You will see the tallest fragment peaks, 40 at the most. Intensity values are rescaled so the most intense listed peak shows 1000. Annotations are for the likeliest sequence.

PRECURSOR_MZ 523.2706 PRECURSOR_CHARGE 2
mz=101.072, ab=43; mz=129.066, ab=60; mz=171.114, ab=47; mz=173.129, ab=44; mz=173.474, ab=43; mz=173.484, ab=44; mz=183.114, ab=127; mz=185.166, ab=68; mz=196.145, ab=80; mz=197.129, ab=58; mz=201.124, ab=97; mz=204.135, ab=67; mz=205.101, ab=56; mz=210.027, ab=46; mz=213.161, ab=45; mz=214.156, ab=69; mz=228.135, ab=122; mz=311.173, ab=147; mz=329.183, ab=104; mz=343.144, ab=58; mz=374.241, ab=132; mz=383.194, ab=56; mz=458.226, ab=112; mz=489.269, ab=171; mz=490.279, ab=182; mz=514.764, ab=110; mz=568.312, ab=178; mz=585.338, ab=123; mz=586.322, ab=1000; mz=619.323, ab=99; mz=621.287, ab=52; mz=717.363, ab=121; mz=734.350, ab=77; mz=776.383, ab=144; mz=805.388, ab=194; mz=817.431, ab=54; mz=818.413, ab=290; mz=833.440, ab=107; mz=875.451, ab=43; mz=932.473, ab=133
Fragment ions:
* 204.14 = y2
* 374.24 = y4
* 489.27 = y5
* 586.32 = y6
* 717.36 = y7
* 818.41 = y8
* 129.07 = b2
* 228.14 = b3
* 329.18 = b4
* 311.17 = b4-H2O
* 101.07 = a2
* 514.76 = parent-NH3²⁺
* 171.11 = internal AV
* 173.13 = internal VT-CO
* 183.11 = internal VT-H2O
* 201.12 = internal VT
* 383.19 = internal PN[Deamidated]GL
Proposed peptide: GAVTMPN[Deamidated]GLGK
Estimated confidence: 99%
Modified residues: deamidation on N7 | Theoretical neutral mass: 1044.5274 Da | Backbone bonds with an ion: 7 of 10 | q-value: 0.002 | Protein: Large ribosomal subunit protein uL1 (rplA, Q727D0) | Protein's organism: Nitratidesulfovibrio vulgaris | Precursor neutral mass: 1044.527 Da

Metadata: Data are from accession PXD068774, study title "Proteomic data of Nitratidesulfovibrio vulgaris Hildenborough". Sample origin: Nitratidesulfovibrio vulgaris str. Hildenborough. Conditions of this sample: strain: Hildenborough DSM 644; material: whole cell pellet; treatment: no sulfamethoxazole; dose: 0 µM; medium: hydrogen, acetate, sulfate; time: day 31, late stationary phase; extract: tryptic digest of crude extract. The peptides come from proteins digested with trypsin. Spectra were acquired by HCD fragmentation; the instrument was Orbitrap Fusion.